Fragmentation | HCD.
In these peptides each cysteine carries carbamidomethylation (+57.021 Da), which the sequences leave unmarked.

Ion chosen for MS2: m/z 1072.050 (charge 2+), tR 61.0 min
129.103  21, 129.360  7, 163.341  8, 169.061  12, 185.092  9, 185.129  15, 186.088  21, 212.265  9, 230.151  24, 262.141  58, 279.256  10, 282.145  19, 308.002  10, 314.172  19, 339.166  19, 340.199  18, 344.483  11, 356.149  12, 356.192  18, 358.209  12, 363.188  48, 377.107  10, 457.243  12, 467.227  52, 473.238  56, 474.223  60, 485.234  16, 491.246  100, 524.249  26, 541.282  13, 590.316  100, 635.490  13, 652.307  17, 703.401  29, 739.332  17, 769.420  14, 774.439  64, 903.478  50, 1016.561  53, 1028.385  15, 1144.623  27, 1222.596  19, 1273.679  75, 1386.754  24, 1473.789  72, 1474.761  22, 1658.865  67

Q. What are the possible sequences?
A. EGLGQGQSLEQLEALVQTKD
Estimated confidence: 99%

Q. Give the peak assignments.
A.
169.06 b2-H2O
185.13 internal-AL
186.09 internal-GQ
230.15 internal-TK
262.14 y2
282.15 b3-H2O
314.17 internal-LEA
339.17 b4-H2O
340.20 internal-QTK-H2O
356.19 internal-GLGQ
358.21 internal-QTK
363.19 y3
457.24 a5
467.23 b5-H2O
473.24 y4-H2O
474.22 y4-NH3
485.23 b5
491.25 y4
524.25 b6-H2O
590.32 y5
652.31 b7-H2O
703.40 y6
739.33 b8-H2O
774.44 y7
903.48 y8
1016.56 y9
1144.62 y10
1222.60 b12-H2O
1273.68 y11
1386.75 y12
1473.79 y13
1658.87 y15